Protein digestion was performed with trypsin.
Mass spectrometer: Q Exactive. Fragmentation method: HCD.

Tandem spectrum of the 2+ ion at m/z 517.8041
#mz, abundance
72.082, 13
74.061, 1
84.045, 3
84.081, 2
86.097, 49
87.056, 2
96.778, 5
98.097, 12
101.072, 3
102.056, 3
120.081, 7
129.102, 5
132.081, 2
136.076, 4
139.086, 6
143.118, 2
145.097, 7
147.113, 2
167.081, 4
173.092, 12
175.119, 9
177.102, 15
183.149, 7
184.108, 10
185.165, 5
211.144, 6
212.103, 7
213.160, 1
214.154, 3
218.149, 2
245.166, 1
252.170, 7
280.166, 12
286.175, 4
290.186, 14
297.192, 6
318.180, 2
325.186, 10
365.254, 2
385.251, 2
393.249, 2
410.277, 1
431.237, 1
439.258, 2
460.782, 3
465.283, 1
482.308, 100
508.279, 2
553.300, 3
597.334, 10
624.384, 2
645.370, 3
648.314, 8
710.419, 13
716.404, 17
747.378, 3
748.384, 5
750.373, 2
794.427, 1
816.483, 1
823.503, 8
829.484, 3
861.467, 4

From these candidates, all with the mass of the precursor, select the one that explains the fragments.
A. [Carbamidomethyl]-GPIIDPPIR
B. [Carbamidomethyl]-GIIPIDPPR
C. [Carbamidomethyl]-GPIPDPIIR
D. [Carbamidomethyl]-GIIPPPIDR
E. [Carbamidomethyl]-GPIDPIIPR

Option A. Matches among the b and y ions: 10 for A, 3 for B, 6 for C, 3 for D and 7 for E.

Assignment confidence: 0.90
Peak annotations: 175.12 = y_1; 385.25 = y_3; 482.31 = y_4; 597.33 = y_5; 710.42 = y_6; 823.50 = y_7; 460.78 = y_8++; 212.10 = b_2; 325.19 = b_3; 553.30 = b_5; 465.28 = y_4-NH3; 87.06 = a_1; 184.11 = a_2; 297.19 = a_3; 183.15 = PI-CO internal; 211.14 = PI internal; 439.26 = PIID internal; 86.10 = immonium L/I